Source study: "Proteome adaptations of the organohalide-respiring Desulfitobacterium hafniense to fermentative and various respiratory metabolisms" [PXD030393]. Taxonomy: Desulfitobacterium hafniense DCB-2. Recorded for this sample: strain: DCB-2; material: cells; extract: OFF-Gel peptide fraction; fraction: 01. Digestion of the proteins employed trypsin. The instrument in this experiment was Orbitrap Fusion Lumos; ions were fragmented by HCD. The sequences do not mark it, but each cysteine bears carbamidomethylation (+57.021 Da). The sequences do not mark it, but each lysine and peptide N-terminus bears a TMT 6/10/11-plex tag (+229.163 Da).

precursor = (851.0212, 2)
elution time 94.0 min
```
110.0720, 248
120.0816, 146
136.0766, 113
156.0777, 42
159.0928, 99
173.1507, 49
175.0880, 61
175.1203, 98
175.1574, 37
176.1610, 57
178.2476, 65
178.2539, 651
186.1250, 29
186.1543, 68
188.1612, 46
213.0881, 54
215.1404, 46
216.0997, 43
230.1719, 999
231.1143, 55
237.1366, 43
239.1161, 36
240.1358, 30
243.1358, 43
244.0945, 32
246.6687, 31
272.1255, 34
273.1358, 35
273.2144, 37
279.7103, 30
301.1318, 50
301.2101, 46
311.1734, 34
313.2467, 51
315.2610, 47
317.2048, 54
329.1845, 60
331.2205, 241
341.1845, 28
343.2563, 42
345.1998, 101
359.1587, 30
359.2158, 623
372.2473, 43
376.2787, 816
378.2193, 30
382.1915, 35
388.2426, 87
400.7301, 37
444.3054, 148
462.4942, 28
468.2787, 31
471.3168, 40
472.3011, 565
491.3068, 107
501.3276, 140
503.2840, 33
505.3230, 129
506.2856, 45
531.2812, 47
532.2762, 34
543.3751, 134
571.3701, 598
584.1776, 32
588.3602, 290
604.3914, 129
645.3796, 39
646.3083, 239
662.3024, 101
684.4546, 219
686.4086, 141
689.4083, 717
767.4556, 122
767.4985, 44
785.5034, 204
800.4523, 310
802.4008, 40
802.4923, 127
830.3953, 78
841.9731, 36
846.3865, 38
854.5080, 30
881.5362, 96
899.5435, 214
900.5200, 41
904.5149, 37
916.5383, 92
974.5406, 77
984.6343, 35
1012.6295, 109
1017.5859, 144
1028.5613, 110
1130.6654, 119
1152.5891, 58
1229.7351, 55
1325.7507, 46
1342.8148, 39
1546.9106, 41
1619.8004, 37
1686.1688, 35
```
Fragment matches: {"y(1)": 376.2787, "y(2)": 491.3068, "y(4)": 689.4083, "y(5)": 802.4923, "y(6)": 916.5383, "y(7)": 1017.5859, "y(8)": 1130.6654, "y(9)": 1229.7351, "y(10)": 1342.8148, "b(1)": 359.2158, "b(2)": 472.3011, "b(3)": 571.3701, "b(4)": 684.4546, "b(5)": 785.5034, "b(6)": 899.5435, "b(7)": 1012.6295, "b(10)": 1325.7507, "b(5)-H2O": 767.4985, "b(6)-H2O": 881.5362, "a(1)": 331.2205, "a(2)": 444.3054, "a(3)": 543.3751, "a(7)": 984.6343, "internal-IT": 215.1404, "internal-TN": 216.0997, "internal-ITN-H2O": 311.1734, "internal-ITN": 329.1845, "cleaved tag": 230.1719}
Interpretation: EIVITNLPTDK
Estimated confidence: confident
Not ruled out: none close
Modifications: only the fixed ones
Chemical formula: C71[13C]8H135N15[15N]2O23
Calculated mass: 1700.0126 Da
Precursor mass error: +9.0 ppm
Matched intensity: 55%
Cleavages seen: 9 of 10
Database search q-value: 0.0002
Protein: site-specific DNA-methyltransferase (adenine-specific) (Dhaf_0632, B8FV52)
Protein positions: 267-277
Protein's organism: Desulfitobacterium hafniense
Neutral mass: 1700.028 Da